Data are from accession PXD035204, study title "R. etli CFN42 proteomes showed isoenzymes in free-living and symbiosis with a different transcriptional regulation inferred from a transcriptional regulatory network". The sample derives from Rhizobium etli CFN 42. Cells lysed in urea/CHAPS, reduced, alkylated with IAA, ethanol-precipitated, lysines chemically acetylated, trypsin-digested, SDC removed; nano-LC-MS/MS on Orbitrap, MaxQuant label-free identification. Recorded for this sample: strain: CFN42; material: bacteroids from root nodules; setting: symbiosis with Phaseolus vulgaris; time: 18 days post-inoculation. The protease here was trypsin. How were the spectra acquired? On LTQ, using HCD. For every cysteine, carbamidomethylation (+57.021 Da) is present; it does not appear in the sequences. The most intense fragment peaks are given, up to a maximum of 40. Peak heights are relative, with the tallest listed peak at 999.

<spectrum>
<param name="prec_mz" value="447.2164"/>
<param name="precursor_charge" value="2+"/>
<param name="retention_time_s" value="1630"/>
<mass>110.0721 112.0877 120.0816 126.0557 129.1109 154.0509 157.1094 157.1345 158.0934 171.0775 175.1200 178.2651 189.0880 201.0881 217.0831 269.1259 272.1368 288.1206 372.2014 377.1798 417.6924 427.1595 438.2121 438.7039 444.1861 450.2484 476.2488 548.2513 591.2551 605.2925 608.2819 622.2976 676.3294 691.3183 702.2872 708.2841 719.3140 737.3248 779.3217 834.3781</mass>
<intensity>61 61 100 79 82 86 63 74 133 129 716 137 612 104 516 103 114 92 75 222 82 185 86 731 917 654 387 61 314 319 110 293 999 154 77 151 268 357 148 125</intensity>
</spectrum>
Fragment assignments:
y1: 175.1200
y3: 450.2484
y5: 622.2976
y6: 737.3248
b2: 272.1368
b4: 444.1861
b5: 591.2551
b6: 719.3140
y1-H2O: 157.1094
y1-NH3: 158.0934
y4-NH3: 548.2513
b4-NH3: 427.1595
b6-NH3: 702.2872
a6: 691.3183
p-H2O^2: 438.2121
p-NH3^2: 438.7039
immonium R-NH3: 112.0877
immonium F: 120.0816
Peptide call: RDGDFQR (firm, 99%)
PTMs: none | Chemical formula: C36H56N14O13 | Calculated mass: 892.4151 Da | Precursor mass error: +3.5 ppm | Intensity explained: 53% | Bond coverage: 5 of 6 | Protein match: Small ribosomal subunit protein bS6 (rpsF, Q2KA93) | Location: 133-139 | Species: Rhizobium etli | Observed mass: 892.418 Da | Stretches of unproven order: G3-D4